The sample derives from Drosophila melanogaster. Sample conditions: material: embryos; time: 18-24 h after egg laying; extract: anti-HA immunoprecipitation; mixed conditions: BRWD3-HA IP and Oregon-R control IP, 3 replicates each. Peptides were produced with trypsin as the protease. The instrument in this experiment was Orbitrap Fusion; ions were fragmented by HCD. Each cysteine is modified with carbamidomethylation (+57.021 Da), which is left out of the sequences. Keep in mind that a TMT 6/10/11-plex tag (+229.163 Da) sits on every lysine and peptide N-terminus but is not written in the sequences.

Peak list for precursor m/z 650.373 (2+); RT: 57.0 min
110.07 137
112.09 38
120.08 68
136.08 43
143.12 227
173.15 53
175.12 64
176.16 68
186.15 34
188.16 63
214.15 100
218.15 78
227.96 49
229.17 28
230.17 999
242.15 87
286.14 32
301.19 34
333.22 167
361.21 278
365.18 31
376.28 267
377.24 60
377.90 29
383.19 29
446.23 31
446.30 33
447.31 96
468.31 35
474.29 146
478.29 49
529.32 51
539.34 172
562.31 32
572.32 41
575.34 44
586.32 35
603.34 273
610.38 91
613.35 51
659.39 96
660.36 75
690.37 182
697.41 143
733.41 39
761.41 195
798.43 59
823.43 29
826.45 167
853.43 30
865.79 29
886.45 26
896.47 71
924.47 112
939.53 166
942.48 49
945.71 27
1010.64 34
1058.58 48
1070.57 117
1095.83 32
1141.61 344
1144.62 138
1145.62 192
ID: MLESAYK
Confidence: almost certain
Modifications: only the fixed ones | Molecular formula: C53[13C]8H100N10[15N]2O16S | Calculated mass: 1298.7310 Da | Explained intensity: 54% | Bond coverage: 6 of 6 | Protein's organism: Drosophila melanogaster | Neutral mass: 1298.731 Da
Explained peaks:
110.07 137 none
112.09 38 none
120.08 68 none
136.08 43 immonium Y
143.12 227 none
173.15 53 none
175.12 64 none
176.16 68 none
186.15 34 none
188.16 63 none
214.15 100 none
218.15 78 none
227.96 49 none
229.17 28 none
230.17 999 intact tag
242.15 87 none
286.14 32 none
301.19 34 none
333.22 167 a1
361.21 278 b1
365.18 31 none
376.28 267 y1
377.24 60 none
377.90 29 none
383.19 29 none
446.23 31 none
446.30 33 a2
447.31 96 none
468.31 35 none
474.29 146 b2
478.29 49 none
529.32 51 none
539.34 172 y2
562.31 32 none
572.32 41 none
575.34 44 a3
586.32 35 none
603.34 273 b3
610.38 91 y3
613.35 51 none
659.39 96 none
660.36 75 none
690.37 182 b4
697.41 143 y4
733.41 39 a5
761.41 195 b5
798.43 59 none
823.43 29 none
826.45 167 y5
853.43 30 none
865.79 29 none
886.45 26 none
896.47 71 a6
924.47 112 b6
939.53 166 y6
942.48 49 none
945.71 27 none
1010.64 34 none
1058.58 48 none
1070.57 117 none
1095.83 32 none
1141.61 344 none
1144.62 138 none
1145.62 192 none